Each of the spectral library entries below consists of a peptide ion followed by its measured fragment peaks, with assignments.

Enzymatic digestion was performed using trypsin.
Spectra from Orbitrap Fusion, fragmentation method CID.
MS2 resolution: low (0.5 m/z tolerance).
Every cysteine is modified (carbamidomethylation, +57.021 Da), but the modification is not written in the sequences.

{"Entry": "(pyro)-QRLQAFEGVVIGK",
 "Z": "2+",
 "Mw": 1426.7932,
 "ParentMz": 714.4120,
 "mz": [317.31, 457.40, 485.09, 493.22, 506.83, 572.89, 605.20, 615.59, 616.90, 628.57, 629.32, 632.33, 651.90, 665.73, 669.51, 670.60, 671.28, 675.36, 678.59, 679.70, 680.75, 681.98, 683.01, 684.33, 687.23, 688.22, 689.05, 691.40, 692.87, 693.72, 694.33, 696.49, 697.48, 698.65, 700.09, 701.14, 702.47, 704.47, 705.60, 748.37, 774.83, 803.40, 818.07, 819.40, 833.25, 856.55, 857.49, 884.37, 886.72, 903.41, 913.51, 928.33, 940.28, 943.11, 963.32, 965.13, 1012.60, 1013.76, 1111.61, 1112.60, 1224.75, 1225.68, 1281.64, 1299.70],
 "relInt": [346, 218, 207, 210, 270, 265, 238, 281, 307, 417, 492, 293, 202, 319, 445, 408, 233, 303, 513, 427, 451, 364, 371, 426, 268, 377, 260, 254, 858, 309, 262, 514, 999, 571, 459, 274, 620, 336, 664, 223, 205, 232, 249, 292, 442, 212, 306, 202, 264, 266, 389, 256, 203, 202, 253, 354, 421, 215, 916, 466, 876, 213, 281, 277],
 "annotation": ["y3", "b8++", "", "", "b9++", "", "", "", "", "", "", "", "", "", "", "", "", "", "", "", "", "", "", "", "", "", "", "", "", "", "", "", "", "", "", "", "", "", "parent-H2O++", "", "", "", "", "", "", "b7", "", "", "", "", "b8", "", "", "", "", "", "b9", "b9 13C", "b10", "b10 13C", "b11", "b11 13C", "b12", "y12-NH3"]}
Confidence: 85%

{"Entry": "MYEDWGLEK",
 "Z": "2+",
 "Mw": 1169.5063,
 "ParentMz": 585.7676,
 "mz": [222.16, 267.14, 268.07, 276.21, 295.16, 296.13, 297.26, 389.23, 396.59, 413.45, 424.25, 446.28, 453.30, 497.74, 520.20, 520.85, 527.30, 539.17, 540.28, 550.45, 553.96, 555.33, 561.93, 562.83, 564.60, 565.54, 566.46, 567.62, 568.46, 569.42, 570.34, 571.35, 572.42, 573.84, 574.51, 576.05, 576.95, 600.52, 632.41, 633.44, 657.01, 697.42, 707.61, 708.39, 718.89, 725.23, 726.42, 747.41, 748.39, 757.43, 771.74, 782.33, 785.56, 791.22, 825.15, 858.42, 876.45, 877.45, 878.52, 895.56, 1024.44, 1039.53, 1040.47, 1041.51],
 "relInt": [75, 539, 43, 31, 246, 24, 26, 28, 31, 35, 88, 154, 25, 29, 92, 31, 43, 104, 25, 28, 36, 32, 36, 49, 28, 93, 33, 37, 35, 37, 33, 78, 27, 107, 36, 38, 187, 35, 176, 55, 24, 38, 178, 29, 36, 44, 25, 288, 104, 45, 40, 24, 50, 24, 25, 39, 999, 420, 58, 41, 28, 260, 145, 44],
 "annotation": ["", "a2", "", "y2", "b2", "", "", "y3", "", "", "b3", "y4", "", "", "y8++", "", "", "b4", "b4 13C", "", "", "", "", "", "", "", "", "", "", "", "", "", "", "", "", "", "parent-H2O++", "", "y5", "y5 13C", "", "", "", "", "", "b5", "b5 13C", "y6", "y6 13C", "", "", "b6", "", "", "", "y7-H2O", "y7", "y7 13C", "", "", "b8", "y8", "y8 13C", ""]}
Confidence: 99%